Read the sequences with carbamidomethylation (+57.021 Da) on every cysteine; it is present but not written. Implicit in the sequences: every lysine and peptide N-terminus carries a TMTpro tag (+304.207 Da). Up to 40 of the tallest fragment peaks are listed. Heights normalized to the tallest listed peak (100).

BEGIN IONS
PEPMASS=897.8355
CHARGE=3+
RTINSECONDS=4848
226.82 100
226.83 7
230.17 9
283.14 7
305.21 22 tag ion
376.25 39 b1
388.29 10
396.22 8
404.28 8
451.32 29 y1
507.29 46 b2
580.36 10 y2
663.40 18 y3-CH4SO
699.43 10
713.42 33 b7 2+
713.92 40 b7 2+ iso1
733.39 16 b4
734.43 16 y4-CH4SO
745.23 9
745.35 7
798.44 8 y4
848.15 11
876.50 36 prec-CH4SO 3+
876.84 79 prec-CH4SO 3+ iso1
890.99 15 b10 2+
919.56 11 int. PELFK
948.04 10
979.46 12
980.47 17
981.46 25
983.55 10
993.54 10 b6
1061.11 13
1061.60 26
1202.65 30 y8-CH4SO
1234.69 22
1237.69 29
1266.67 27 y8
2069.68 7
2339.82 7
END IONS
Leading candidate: AMPELFKPEEIAM(ox)EK (99%)
Calculated monoisotopic mass: 2690.4845 Da
Precursor error: +0.1 ppm
Share of listed intensity explained: 57%
Protein: Putative inactivated Zn-dependent peptidase, PMBA ortholog (pmbA, Q6MPA0)
Protein positions: 107-121
Protein's organism: Bdellovibrio bacteriovorus
Residues the ladder does not order: P3-E4, L5-F6, P8-E10, A12-M13

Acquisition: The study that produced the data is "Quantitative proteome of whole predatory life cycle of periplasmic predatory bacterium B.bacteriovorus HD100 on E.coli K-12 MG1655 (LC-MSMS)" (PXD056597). This sample is of Bdellovibrio bacteriovorus HD100 origin. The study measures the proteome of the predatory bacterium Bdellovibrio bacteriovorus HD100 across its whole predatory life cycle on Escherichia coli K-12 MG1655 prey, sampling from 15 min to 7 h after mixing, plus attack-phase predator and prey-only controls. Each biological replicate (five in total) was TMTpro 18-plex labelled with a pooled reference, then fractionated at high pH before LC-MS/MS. Sample conditions: strain: HD100 and K-12 MG1655; material: cell pellet; genotype: wild type; medium: Ca/HEPES buffer. Enzyme: trypsin. The measurements were made on Orbitrap Fusion Lumos.